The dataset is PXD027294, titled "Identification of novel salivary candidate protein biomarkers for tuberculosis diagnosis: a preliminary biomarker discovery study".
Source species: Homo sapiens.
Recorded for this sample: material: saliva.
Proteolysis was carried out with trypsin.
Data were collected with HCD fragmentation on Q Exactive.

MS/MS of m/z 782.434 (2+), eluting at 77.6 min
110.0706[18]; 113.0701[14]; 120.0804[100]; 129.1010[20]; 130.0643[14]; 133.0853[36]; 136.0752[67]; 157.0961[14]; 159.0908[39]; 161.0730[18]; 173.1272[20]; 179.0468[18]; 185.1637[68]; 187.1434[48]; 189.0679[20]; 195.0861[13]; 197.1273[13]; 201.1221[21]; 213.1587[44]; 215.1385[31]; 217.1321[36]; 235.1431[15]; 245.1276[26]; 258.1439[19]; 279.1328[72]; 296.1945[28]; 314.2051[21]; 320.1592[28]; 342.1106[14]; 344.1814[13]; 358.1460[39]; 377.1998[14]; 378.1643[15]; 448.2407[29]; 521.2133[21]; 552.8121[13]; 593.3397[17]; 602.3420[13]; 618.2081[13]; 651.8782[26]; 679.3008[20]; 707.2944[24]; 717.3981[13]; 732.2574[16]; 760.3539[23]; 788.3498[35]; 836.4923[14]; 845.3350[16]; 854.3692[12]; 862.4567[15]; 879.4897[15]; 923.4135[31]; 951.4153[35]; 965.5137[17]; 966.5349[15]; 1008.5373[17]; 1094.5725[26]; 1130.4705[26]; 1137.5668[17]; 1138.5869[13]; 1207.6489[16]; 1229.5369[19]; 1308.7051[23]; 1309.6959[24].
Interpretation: LVTLEEFLK(+43.01)ATEK (fairly high)
Modifications: carbamylation on K9
Elemental formula: C71H118N16O23
Theoretical neutral mass: 1562.8556 Da
Intensity explained: 26%
Backbone bonds with an ion: 7 of 12
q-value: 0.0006
From protein: Nucleobindin-2 (NUCB2, P80303)
Residues: 312-324
Protein's organism: Homo sapiens
Observed mass: 1562.853 Da
Peak labels:
- y3 +TEK, 377.1998
- y4 +A, 448.2407
- y7 +FLK(+43.01), 879.4897
- y8 +E, 1008.5373
- y9 +E, 1137.5668
- b2 +LV, 213.1587
- b3 +T, 314.2051
- y1-H2O, 129.1010
- y2-H2O, 258.1439
- y7-NH3, 862.4567
- b3-H2O, 296.1945
- a2, 185.1637
- int. TLE, 344.1814
- imm. F, 120.0804